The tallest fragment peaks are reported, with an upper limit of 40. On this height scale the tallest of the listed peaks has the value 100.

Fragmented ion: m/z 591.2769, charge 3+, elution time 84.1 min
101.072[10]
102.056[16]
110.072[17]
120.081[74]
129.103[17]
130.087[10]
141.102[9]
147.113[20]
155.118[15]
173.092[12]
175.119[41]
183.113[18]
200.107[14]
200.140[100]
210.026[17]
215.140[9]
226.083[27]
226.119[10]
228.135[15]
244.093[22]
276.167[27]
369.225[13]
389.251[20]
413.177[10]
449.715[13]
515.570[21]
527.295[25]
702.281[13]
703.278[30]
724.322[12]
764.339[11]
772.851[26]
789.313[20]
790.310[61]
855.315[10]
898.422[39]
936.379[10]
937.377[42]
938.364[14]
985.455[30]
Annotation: y1 (175.119), y7 (898.422), y7²⁺ (449.715), y8 (985.455), y12²⁺ (724.322), y13²⁺ (772.851), y13³⁺ (515.570), b2 (228.135), y13-NH3²⁺ (764.339), a2 (200.140), PSNN internal (413.177), imm(H) (110.072), imm(F) (120.081)
Call: NIPSNNFSPTC[+57.0215]HLDR - 85%
Modified residues: carbamidomethylation on C11; Theoretical neutral mass: 1770.8108 Da; Precursor mass error: -1.1 ppm; Intensity explained: 44%; Backbone bonds with an ion: 5 of 14; Order not shown by the fragments: N1-I2, S4-F7, P9-D14

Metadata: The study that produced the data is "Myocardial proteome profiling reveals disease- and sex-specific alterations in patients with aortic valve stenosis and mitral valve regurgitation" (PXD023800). The sample analysed here came from Homo sapiens. Sample conditions: run type: pooled QC; method: Q Exactive HF-X, label-free data-dependent acquisition, unfractionated. The peptides come from proteins digested with trypsin. Fragmentation | HCD.